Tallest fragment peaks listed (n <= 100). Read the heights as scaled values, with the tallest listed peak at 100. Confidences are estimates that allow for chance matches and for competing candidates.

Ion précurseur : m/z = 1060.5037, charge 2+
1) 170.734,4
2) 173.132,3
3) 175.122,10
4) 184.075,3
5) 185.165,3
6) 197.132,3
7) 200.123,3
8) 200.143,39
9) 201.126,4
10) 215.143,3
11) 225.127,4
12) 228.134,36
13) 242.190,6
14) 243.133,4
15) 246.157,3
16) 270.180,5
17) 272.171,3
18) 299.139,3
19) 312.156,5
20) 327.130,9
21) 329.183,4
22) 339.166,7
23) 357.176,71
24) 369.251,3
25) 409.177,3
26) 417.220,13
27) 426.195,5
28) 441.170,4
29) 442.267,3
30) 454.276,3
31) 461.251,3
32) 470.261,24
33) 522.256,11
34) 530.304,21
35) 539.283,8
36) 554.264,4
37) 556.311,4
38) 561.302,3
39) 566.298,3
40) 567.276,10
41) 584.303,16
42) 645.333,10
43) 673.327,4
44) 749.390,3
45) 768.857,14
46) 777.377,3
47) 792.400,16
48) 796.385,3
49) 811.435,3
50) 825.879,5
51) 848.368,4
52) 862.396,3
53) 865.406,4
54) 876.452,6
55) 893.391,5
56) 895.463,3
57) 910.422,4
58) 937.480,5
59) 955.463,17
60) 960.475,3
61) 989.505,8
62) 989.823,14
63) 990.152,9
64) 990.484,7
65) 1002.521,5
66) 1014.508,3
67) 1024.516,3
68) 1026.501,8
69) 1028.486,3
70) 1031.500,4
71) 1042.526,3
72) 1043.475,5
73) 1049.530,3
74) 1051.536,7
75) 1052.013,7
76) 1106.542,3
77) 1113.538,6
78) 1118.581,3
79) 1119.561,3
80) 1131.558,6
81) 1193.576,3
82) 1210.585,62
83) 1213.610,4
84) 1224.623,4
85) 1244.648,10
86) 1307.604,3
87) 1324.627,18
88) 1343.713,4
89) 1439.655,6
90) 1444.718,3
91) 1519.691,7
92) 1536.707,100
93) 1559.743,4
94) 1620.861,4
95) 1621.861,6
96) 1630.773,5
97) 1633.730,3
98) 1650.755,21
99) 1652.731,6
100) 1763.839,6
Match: (cam)-GLELNPDNPSAYFDLGNAR
How sure: weak, 55%
Runners-up: anything else [weak, 45%]
Measured neutral mass: 2118.993 Da
Annotated peaks: 228.134 -> b2, 243.133 -> int(LE), 246.157 -> y2, 327.130 -> int(NPD), 329.183 -> a3, 339.166 -> b3-H2O, 357.176 -> b3, 417.220 -> y4, 441.170 -> int(NPDN), 442.267 -> a4, 470.261 -> b4, 530.304 -> y5, 556.311 -> a5, 566.298 -> b5-H2O, 567.276 -> b5-NH3, 584.303 -> b5, 645.333 -> y6, 768.857 -> y14²⁺, 792.400 -> y7, 796.385 -> b7, 825.879 -> y15²⁺, 910.422 -> b8, 955.463 -> y8, 1026.501 -> y9, 1113.538 -> y10, 1210.585 -> y11, 1307.604 -> y12-NH3, 1324.627 -> y12, 1439.655 -> y13, 1519.691 -> y14-NH3, 1536.707 -> y14, 1633.730 -> y15-NH3, 1650.755 -> y15, 1763.839 -> y16

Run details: Sample details: organism: Synechococcus; treatment: cyanophage infection. Peptides were produced with trypsin as the protease. Peptides were fragmented with HCD and the spectra were recorded on Q Exactive.